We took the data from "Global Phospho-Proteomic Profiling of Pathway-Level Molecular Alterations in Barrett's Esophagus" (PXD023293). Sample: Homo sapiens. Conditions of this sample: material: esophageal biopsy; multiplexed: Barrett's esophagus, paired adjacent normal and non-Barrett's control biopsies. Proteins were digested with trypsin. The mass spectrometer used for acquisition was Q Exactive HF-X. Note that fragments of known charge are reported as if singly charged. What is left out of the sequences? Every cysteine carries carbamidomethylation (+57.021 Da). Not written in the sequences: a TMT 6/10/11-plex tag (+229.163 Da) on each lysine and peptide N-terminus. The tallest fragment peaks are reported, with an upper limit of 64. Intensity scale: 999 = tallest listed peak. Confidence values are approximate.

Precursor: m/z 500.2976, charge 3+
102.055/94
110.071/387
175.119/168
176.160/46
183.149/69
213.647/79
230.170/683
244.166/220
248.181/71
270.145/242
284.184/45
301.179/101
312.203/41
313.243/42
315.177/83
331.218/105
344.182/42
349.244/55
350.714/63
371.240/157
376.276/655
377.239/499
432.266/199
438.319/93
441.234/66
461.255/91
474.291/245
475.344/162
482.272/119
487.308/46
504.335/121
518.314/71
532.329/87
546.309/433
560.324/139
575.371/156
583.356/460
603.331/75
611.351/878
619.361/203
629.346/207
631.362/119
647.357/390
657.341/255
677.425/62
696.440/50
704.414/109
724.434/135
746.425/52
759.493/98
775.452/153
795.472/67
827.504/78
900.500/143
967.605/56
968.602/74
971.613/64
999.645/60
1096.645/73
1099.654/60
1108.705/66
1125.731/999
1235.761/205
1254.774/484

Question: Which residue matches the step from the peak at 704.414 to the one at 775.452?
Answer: The gap amounts to 71.038; the matching residue is alanine (A) at residue mass 71.037.

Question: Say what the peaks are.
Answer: 102.055 = immonium E; 110.071 = immonium H; 230.170 = whole tag; 349.244 = a1; 376.276 = y1; 377.239 = b1; 474.291 = b2; 487.308 = y2-NH3; 504.335 = y2; 575.371 = y3; 583.356 = a3; 611.351 = b3; 696.440 = a4; 704.414 = y4; 724.434 = b4; 775.452 = y5; 795.472 = b5

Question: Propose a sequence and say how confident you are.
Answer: FPHLAEAQK, 99%

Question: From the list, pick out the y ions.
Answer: y1, y2, y3, y4 and y5.

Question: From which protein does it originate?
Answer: Large ribosomal subunit protein uL29m (MRPL47, Q9HD33), residues 238 to 246.